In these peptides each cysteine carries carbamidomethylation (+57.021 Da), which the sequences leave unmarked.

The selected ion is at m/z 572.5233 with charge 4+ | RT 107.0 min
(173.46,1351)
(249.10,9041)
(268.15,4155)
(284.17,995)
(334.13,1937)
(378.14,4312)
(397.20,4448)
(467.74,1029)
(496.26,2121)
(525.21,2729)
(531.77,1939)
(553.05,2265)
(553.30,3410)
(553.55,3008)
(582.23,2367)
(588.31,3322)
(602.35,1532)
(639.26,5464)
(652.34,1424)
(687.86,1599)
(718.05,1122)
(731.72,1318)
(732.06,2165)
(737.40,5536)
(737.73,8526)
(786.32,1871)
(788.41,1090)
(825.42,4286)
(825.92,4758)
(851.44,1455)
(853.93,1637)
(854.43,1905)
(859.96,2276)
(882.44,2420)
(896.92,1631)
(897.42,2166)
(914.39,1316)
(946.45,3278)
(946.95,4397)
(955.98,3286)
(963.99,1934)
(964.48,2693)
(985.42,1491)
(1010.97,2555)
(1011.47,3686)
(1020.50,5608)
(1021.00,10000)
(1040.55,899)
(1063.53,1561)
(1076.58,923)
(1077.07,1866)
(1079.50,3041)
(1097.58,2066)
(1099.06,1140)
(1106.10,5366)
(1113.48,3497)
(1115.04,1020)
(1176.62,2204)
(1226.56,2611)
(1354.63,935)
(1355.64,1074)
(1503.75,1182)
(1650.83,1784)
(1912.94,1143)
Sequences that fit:
- ACEFGGFQAQIQFGPHVEHK (very high, 99%)
Modifications: only the fixed ones; Formula: C103H147N29O29S; Bonds covered: 15 of 19; Residues whose order the peaks leave open: A1-C2, F13-H16
Assignments: 249.10 [c2]; 268.15 [z2]; 284.17 [y2]; 378.14 [c3]; 397.20 [z3]; 467.74 [z8++]; 496.26 [z4]; 525.21 [c4]; 531.77 [z9++]; 582.23 [c5]; 588.31 [z10++]; 639.26 [c6]; 652.34 [z11++]; 687.86 [z12++]; 786.32 [c7]; 788.41 [z7+H]; 825.42 [z14++]; 825.92 [z14++ 13C]; 853.93 [z15++]; 854.43 [z15++ 13C]; 882.44 [z16++]; 896.92 [c16++]; 897.42 [c16++ 13C]; 914.39 [c8]; 946.45 [c17++]; 946.95 [c17++ 13C]; 955.98 [z17++]; 985.42 [c9]; 1010.97 [c18++]; 1011.47 [c18++ 13C]; 1020.50 [z18++]; 1021.00 [z18++ 13C]; 1063.53 [z9+H]; 1079.50 [c19++]; 1113.48 [c10]; 1176.62 [z10+H]; 1226.56 [c11]; 1354.63 [c12]; 1355.64 [c12 13C]; 1650.83 [z14+H]

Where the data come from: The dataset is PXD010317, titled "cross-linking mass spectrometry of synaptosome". The biological source of the sample is Mus musculus. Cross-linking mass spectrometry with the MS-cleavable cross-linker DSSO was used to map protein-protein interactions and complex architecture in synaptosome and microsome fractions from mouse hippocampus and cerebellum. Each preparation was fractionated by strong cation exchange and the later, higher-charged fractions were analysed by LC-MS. The sample: run type: fraction series; strain: C57BL/6; material: hippocampus; extract: synaptosome fraction; treatment: DSSO cross-linking; fraction: SCX fraction 18. Digest: trypsin. Mass spectrometer: LTQ Orbitrap Elite. Fragmentation method: ETD.